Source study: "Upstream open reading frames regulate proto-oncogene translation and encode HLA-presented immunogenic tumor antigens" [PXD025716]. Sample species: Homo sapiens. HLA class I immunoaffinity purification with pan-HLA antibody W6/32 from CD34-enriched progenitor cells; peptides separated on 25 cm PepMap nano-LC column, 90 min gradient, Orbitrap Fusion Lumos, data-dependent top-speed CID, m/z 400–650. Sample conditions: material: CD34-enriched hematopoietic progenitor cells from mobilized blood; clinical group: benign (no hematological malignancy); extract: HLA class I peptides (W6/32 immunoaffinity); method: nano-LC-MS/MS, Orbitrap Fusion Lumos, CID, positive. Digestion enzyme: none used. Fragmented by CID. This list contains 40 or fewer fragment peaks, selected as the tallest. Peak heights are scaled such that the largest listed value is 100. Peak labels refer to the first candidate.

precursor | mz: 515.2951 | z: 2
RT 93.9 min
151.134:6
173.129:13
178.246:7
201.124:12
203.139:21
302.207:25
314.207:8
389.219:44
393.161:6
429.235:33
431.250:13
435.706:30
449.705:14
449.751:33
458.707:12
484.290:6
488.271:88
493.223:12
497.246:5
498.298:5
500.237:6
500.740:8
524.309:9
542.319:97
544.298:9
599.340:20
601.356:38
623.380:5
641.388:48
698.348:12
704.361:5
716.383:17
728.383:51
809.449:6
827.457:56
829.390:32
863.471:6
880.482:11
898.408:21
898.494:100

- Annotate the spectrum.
  203.139 y2 +AL
302.207 y3 +V
431.250 y4 +E
488.271 y5 +G
601.356 y6 +L
716.383 y7 +D
201.124 b2 +SL
314.207 b3 +L
429.235 b4 +D
542.319 b5 +L
599.340 b6 +G
728.383 b7 +E
827.457 b8 +V
898.494 b9 +A
524.309 b5-H2O
809.449 b8-H2O
880.482 b9-H2O
173.129 a2

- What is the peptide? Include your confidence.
  SLLDLGEVAL
Posterior probability: 0.99

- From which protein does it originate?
  Protein NLRC5 (NLRC5, Q86WI3), residues 456 to 465.

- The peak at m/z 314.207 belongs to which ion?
  The peak at m/z 314.207 is the ion b3, which here means the first 3 residues (SLL), charge 1+.

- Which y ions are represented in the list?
  y2, y3, y4, y5, y6 and y7.

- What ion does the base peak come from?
  Peak m/z 898.494 -> b9: the first 9 residues (SLLDLGEVA), charge 1+.